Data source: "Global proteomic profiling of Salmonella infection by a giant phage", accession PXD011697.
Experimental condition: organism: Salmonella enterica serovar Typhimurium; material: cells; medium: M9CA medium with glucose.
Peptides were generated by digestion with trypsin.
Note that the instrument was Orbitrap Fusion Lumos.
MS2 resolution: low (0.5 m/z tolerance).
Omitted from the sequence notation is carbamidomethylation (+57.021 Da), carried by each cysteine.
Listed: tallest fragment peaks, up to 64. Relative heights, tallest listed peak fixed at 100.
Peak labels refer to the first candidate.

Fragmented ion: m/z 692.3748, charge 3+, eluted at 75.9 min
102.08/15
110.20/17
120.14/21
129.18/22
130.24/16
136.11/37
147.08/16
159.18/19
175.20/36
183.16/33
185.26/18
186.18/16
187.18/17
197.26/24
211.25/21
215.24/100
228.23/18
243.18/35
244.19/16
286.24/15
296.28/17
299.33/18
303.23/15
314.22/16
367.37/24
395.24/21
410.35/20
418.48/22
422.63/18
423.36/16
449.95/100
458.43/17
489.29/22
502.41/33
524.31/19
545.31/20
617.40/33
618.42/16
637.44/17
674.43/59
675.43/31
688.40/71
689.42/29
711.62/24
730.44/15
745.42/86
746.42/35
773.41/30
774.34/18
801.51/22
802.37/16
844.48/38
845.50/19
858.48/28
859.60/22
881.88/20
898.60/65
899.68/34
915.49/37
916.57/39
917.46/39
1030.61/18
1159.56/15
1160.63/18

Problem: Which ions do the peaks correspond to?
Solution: y1 147.08; y3++ 159.18; y4 418.48; y5 489.29; y6 617.40; y7 688.40; y8 801.51; y9 898.60; y9++ 449.95; y14++ 711.62; y17++ 881.88; y18++ 917.46; b2 243.18; b3 314.22; y1-H2O 129.18; y3-H2O 299.33; b3-H2O 296.28; b4-H2O 395.24; b5-NH3 524.31; b7-H2O 773.41; b8-H2O 844.48; b10-H2O 1030.61; a1 102.08; a2 215.24; a3 286.24; immonium H 110.20; y6 iso1 618.42; y7 iso1 689.42; b7-H2O iso1 774.34; y9 iso1 899.68

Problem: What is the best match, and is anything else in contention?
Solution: ELAVQIHADAEPLAQATGLK
Certainty: 99%

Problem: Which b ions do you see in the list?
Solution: b2 and b3.